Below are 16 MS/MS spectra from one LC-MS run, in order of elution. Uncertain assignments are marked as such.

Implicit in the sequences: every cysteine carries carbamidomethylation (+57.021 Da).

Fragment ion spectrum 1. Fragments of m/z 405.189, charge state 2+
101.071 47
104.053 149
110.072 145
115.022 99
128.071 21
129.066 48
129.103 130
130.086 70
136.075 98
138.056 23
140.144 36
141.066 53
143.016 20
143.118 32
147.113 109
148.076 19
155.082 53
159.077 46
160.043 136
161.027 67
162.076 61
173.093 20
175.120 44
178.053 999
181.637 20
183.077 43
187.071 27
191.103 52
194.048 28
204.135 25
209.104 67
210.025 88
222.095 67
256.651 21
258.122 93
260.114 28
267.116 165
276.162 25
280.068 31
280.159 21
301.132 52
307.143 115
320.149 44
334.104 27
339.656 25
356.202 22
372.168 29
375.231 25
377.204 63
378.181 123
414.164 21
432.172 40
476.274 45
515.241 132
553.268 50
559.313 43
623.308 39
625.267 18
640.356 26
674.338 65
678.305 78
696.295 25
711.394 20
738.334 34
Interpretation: ADM[Oxidation]VTEK (high)
Bonds covered: 5 of 6 | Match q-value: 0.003
Fragment annotation: 147.113 [y1], 377.204 [y3], 476.274 [y4], 623.308 [y5], 738.334 [y6], 187.071 [b2], 334.104 [b3], 129.103 [y1-H2O], 130.086 [y1-NH3], 559.313 [y5-CH4SO], 674.338 [y6-CH4SO], 159.077 [a2], 104.053 [imm(M)]

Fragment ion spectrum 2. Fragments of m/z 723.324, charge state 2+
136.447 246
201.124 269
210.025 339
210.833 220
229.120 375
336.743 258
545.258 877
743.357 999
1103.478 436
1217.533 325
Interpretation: VENGDSTPTPEDGK (high)
Bonds covered: 4 of 13 | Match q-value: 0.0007
Fragment annotation: 545.258 [y5], 743.357 [y7], 1103.478 [y11], 1217.533 [y12], 229.120 [b2], 201.124 [a2]

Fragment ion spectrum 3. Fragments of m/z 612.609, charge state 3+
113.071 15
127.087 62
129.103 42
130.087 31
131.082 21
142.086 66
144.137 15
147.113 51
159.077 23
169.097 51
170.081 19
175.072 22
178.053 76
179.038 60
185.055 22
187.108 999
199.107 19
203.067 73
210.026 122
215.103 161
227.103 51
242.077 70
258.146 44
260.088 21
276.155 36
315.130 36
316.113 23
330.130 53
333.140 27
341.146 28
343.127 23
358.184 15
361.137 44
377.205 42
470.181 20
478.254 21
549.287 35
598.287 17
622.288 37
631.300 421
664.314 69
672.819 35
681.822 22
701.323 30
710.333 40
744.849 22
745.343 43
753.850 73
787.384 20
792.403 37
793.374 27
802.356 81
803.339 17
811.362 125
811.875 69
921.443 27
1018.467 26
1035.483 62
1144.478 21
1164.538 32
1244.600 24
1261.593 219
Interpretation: DVDSGTPENEKDATTEK (very high)
Bonds covered: 13 of 16 | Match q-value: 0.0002
Fragment annotation: 147.113 [y1], 276.155 [y2], 377.205 [y3], 478.254 [y4], 549.287 [y5], 664.314 [y6], 792.403 [y7], 1164.538 [y10], 1261.593 [y11], 631.300 [y11++], 681.822 [y12++], 710.333 [y13++], 753.850 [y14++], 811.362 [y15++], 215.103 [b2], 330.130 [b3], 129.103 [y1-H2O], 130.087 [y1-NH3], 258.146 [y2-H2O], 1018.467 [y9-NH3], 622.288 [y11-H2O++], 672.819 [y12-H2O++], 701.323 [y13-H2O++], 744.849 [y14-H2O++], 745.343 [y14-NH3++], 802.356 [y15-H2O++], 187.108 [a2], 131.082 [int GT-CO], 159.077 [int GT], 175.072 [int DS-CO], 185.055 [int DS-H2O], 199.107 [int TP], 203.067 [int DS], 227.103 [int PE], 242.077 [int DSG-H2O], 260.088 [int DSG], 341.146 [int PEN], 361.137 [int DSGT], 598.287 [int PENEK]

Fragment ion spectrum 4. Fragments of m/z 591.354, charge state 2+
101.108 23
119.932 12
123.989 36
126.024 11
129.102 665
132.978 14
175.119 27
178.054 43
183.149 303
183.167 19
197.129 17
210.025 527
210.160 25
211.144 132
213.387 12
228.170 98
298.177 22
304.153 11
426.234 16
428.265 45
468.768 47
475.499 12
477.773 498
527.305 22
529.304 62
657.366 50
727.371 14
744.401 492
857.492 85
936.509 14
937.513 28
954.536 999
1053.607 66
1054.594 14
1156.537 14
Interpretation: KVPISQTGPVR (very high)
Bonds covered: 8 of 10 | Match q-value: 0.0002
Fragment annotation: 175.119 [y1], 428.265 [y4], 529.304 [y5], 657.366 [y6], 744.401 [y7], 857.492 [y8], 954.536 [y9], 477.773 [y9++], 1053.607 [y10], 527.305 [y10++], 228.170 [b2], 727.371 [y7-NH3], 937.513 [y9-NH3], 468.768 [y9-H2O++], 210.160 [b2-H2O], 211.144 [b2-NH3], 101.108 [a1], 197.129 [int VP], 298.177 [int PIS], 426.234 [int PISQ]

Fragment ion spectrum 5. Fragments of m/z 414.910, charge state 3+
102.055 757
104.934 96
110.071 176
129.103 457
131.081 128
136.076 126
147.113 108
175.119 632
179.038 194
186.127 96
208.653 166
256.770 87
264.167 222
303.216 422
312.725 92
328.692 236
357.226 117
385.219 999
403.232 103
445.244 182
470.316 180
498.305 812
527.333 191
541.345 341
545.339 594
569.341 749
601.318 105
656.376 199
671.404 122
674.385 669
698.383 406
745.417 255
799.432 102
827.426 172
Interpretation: RVELAEELKR (very high)
Bonds covered: 7 of 9 | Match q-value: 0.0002
Fragment annotation: 175.119 [y1], 303.216 [y2], 208.653 [y3++], 545.339 [y4], 674.385 [y5], 745.417 [y6], 385.219 [b3], 498.305 [b4], 569.341 [b5], 698.383 [b6], 827.426 [b7], 527.333 [y4-H2O], 264.167 [y4-H2O++], 656.376 [y5-H2O], 328.692 [y5-H2O++], 357.226 [a3], 541.345 [a5], 799.432 [a7], 102.055 [imm(E)]

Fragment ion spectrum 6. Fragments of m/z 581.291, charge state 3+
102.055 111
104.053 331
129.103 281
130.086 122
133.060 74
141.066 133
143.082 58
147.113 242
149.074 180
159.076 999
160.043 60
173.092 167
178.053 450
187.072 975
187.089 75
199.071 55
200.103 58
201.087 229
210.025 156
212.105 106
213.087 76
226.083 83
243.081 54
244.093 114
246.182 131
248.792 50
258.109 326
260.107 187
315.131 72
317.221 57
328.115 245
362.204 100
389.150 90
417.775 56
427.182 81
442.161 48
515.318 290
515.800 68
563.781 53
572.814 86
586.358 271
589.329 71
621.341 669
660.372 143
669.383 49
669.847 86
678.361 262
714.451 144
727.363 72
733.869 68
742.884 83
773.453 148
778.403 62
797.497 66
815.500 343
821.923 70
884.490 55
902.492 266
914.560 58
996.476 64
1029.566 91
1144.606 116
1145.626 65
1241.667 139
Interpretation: DAAENPDDVTKAPTAVK (very high)
Bonds covered: 13 of 16 | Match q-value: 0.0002
Fragment annotation: 147.113 [y1], 246.182 [y2], 317.221 [y3], 515.318 [y5], 586.358 [y6], 714.451 [y7], 815.500 [y8], 914.560 [y9], 572.814 [y11++], 1241.667 [y12], 621.341 [y12++], 678.361 [y13++], 742.884 [y14++], 778.403 [y15++], 187.072 [b2], 258.109 [b3], 129.103 [y1-H2O], 130.086 [y1-NH3], 669.847 [y13-NH3++], 159.076 [a2], 143.082 [int AA], 173.092 [int TA], 201.087 [int AE], 212.105 [int NP], 213.087 [int PD], 226.083 [int EN-H2O], 244.093 [int EN], 315.131 [int AEN], 328.115 [int PDD], 427.182 [int PDDV], 442.161 [int NPDD], 102.055 [imm(E)]

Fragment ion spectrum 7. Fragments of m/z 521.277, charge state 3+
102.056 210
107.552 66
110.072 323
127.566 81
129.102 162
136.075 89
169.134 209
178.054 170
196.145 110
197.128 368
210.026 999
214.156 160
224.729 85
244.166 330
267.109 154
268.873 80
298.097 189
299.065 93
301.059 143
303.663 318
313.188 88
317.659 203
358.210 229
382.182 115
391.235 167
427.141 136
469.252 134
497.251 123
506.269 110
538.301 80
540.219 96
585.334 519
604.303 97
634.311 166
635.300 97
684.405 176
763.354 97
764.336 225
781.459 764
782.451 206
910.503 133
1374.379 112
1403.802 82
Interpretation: QLLCHEPVVQNPK (very high)
Bonds covered: 7 of 12 | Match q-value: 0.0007
Fragment annotation: 244.166 [y2], 358.210 [y3], 585.334 [y5], 684.405 [y6], 781.459 [y7], 391.235 [y7++], 910.503 [y8], 604.303 [y10++], 129.102 [y1-H2O], 497.251 [b4-H2O], 634.311 [b5-H2O], 635.300 [b5-NH3], 317.659 [b5-H2O++], 763.354 [b6-H2O], 764.336 [b6-NH3], 382.182 [b6-H2O++], 214.156 [a2], 169.134 [int PV-CO], 197.128 [int PV], 267.109 [int HE], 298.097 [int CH], 427.141 [int CHE], 538.301 [int PVVQN], 102.056 [imm(E)], 110.072 [imm(H)]

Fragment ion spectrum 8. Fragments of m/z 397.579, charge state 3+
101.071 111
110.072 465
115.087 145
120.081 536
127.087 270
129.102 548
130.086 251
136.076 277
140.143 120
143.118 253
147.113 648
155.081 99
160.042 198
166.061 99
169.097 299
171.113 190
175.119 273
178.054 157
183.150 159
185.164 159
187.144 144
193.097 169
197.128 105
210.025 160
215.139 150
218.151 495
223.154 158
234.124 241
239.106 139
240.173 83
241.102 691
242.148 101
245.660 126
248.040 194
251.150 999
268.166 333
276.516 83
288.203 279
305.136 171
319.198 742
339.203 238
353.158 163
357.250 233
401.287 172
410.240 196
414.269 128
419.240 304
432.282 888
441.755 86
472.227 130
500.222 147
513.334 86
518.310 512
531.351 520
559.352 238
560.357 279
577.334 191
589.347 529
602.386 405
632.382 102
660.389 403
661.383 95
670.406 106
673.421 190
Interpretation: LHPAVAAVLTAK (very high)
Bonds covered: 9 of 11 | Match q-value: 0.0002
Fragment annotation: 147.113 [y1], 218.151 [y2], 319.198 [y3], 432.282 [y4], 531.351 [y5], 602.386 [y6], 673.421 [y7], 251.150 [b2], 419.240 [b4], 518.310 [b5], 589.347 [b6], 660.389 [b7], 129.102 [y1-H2O], 130.086 [y1-NH3], 414.269 [y4-H2O], 223.154 [a2], 143.118 [int AV-CO], 169.097 [int PA], 171.113 [int AV], 187.144 [int LT-CO], 197.128 [int LT-H2O], 215.139 [int LT], 242.148 [int AVA], 268.166 [int PAV], 339.203 [int PAVA], 410.240 [int PAVAA], 110.072 [imm(H)]
Further peaks fit a co-eluting peptide: HSQFIGYPIK (3+), giving 353.158 [b3], 357.250 [y3], 500.222 [b4], 577.334 [y5]

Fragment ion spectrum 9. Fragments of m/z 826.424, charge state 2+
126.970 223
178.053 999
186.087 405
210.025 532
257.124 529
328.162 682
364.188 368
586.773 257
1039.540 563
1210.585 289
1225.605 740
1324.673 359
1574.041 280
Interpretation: NAAAVADHCVQILGGR (high)
Bonds covered: 5 of 15 | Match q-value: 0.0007
Fragment annotation: 1039.540 [y9], 1225.605 [y11], 1324.673 [y12], 186.087 [b2], 257.124 [b3], 328.162 [b4]

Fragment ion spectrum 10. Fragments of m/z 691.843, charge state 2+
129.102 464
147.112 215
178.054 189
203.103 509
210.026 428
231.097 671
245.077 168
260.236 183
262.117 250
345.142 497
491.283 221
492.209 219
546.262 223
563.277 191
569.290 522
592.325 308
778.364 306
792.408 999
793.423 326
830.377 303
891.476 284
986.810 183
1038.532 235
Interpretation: TENFVAETSSVAK (very high)
Bonds covered: 7 of 12 | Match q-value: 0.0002
Fragment annotation: 147.112 [y1], 491.283 [y5], 592.325 [y6], 792.408 [y8], 891.476 [y9], 1038.532 [y10], 231.097 [b2], 345.142 [b3], 492.209 [b4], 129.102 [y1-H2O], 203.103 [a2], 262.117 [int NF]

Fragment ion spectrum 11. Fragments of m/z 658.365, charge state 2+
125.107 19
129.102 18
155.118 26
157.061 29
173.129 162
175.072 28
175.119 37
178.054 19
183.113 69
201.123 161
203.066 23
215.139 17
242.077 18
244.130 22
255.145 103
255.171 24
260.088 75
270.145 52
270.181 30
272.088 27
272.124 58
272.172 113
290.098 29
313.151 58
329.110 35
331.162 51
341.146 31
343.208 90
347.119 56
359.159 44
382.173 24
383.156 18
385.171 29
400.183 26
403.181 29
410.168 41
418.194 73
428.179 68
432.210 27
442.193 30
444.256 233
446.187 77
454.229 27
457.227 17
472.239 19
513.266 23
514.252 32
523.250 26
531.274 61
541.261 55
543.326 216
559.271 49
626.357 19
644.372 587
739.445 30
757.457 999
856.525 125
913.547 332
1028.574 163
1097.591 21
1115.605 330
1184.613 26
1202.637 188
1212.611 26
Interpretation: LSSDGVLTVTAPR (very high)
Bonds covered: 12 of 12 | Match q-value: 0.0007
Fragment annotation: 175.119 [y1], 272.172 [y2], 343.208 [y3], 444.256 [y4], 543.326 [y5], 644.372 [y6], 757.457 [y7], 856.525 [y8], 913.547 [y9], 1028.574 [y10], 1115.605 [y11], 1202.637 [y12], 201.123 [b2], 403.181 [b4], 559.271 [b6], 255.145 [y2-NH3], 626.357 [y6-H2O], 739.445 [y7-H2O], 1097.591 [y11-H2O], 183.113 [b2-H2O], 270.145 [b3-H2O], 385.171 [b4-H2O], 442.193 [b5-H2O], 541.261 [b6-H2O], 173.129 [a2], 531.274 [a6], 157.061 [int SS-H2O], 175.072 [int SS], 203.066 [int SD], 215.139 [int LT], 242.077 [int SDG-H2O], 260.088 [int SDG], 270.181 [int GVL], 272.088 [int SSD-H2O], 272.124 [int DGV], 290.098 [int SSD], 347.119 [int SSDG], 359.159 [int SDGV]

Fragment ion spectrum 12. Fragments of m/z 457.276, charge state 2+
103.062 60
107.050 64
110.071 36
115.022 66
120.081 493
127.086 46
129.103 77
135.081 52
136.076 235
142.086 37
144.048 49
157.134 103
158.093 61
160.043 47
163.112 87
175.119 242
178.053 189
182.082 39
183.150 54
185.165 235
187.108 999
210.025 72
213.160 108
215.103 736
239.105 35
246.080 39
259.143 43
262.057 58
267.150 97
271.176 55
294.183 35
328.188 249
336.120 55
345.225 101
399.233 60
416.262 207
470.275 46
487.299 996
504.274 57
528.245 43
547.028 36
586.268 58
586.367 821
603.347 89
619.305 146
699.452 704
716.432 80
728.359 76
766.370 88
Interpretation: DVLVAAGLR (very high)
Bonds covered: 6 of 8 | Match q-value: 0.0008
Fragment annotation: 175.119 [y1], 345.225 [y3], 416.262 [y4], 487.299 [y5], 586.367 [y6], 699.452 [y7], 215.103 [b2], 328.188 [b3], 158.093 [y1-NH3], 271.176 [y2-NH3], 399.233 [y4-NH3], 470.275 [y5-NH3], 187.108 [a2], 185.165 [int VL-CO], 213.160 [int VL]

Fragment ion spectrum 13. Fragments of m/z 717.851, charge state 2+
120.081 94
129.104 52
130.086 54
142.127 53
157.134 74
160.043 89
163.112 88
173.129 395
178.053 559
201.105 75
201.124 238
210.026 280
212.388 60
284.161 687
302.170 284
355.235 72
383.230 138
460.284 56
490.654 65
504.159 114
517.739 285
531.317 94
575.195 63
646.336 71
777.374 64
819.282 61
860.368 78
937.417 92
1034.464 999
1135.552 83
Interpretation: SLTVPCMDAEALK (very high)
Bonds covered: 8 of 12 | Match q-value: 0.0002
Fragment annotation: 460.284 [y4], 531.317 [y5], 646.336 [y6], 777.374 [y7], 937.417 [y8], 1034.464 [y9], 517.739 [y9++], 201.124 [b2], 302.170 [b3], 129.104 [y1-H2O], 130.086 [y1-NH3], 284.161 [b3-H2O], 383.230 [b4-H2O], 173.129 [a2], 504.159 [int PCMD], 575.195 [int PCMDA]

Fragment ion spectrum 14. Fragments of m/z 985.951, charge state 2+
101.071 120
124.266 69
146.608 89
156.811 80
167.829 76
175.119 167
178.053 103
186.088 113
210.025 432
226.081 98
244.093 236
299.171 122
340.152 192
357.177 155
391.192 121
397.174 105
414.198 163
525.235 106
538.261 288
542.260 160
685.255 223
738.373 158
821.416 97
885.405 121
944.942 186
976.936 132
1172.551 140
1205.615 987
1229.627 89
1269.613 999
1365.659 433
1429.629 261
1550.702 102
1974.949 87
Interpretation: QDLGQCPSTVM[Oxidation]SLFTDR (very high)
Bonds covered: 11 of 16 | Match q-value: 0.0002
Fragment annotation: 175.119 [y1], 391.192 [y3], 538.261 [y4], 738.373 [y6], 885.405 [y7], 1172.551 [y10], 1269.613 [y11], 1429.629 [y12], 244.093 [b2], 357.177 [b3], 414.198 [b4], 542.260 [b5], 821.416 [y7-CH4SO], 1205.615 [y11-CH4SO], 226.081 [b2-H2O], 340.152 [b3-NH3], 397.174 [b4-NH3], 525.235 [b5-NH3], 685.255 [b6-NH3], 101.071 [a1], 976.936 [prec-H2O++], 186.088 [int GQ], 299.171 [int LGQ]

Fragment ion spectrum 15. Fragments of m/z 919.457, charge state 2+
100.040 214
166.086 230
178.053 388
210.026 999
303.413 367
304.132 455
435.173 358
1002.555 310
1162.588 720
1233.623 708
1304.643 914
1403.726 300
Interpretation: VM[Oxidation]GMVAACGLASTVLADR (moderate) / VMGM[Oxidation]VAACGLASTVLADR (very low)
The peaks do not settle the modification site.
Fragment annotation (top candidate): 1002.555 [y10], 1162.588 [y11], 1233.623 [y12], 1403.726 [y14], 304.132 [b3], 435.173 [b4]

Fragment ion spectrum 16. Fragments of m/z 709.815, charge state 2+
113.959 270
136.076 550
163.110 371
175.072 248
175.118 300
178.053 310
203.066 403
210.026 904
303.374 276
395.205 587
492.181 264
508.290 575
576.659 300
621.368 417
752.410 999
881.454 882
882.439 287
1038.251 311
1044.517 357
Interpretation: DSGDYEMILGYR (very high)
Bonds covered: 8 of 11 | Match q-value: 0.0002
Fragment annotation: 175.118 [y1], 395.205 [y3], 508.290 [y4], 621.368 [y5], 752.410 [y6], 881.454 [y7], 1044.517 [y8], 203.066 [b2], 175.072 [a2], 136.076 [imm(Y)]

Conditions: Proteins were cut into peptides with trypsin. MS instrument: Q Exactive | fragmentation: HCD.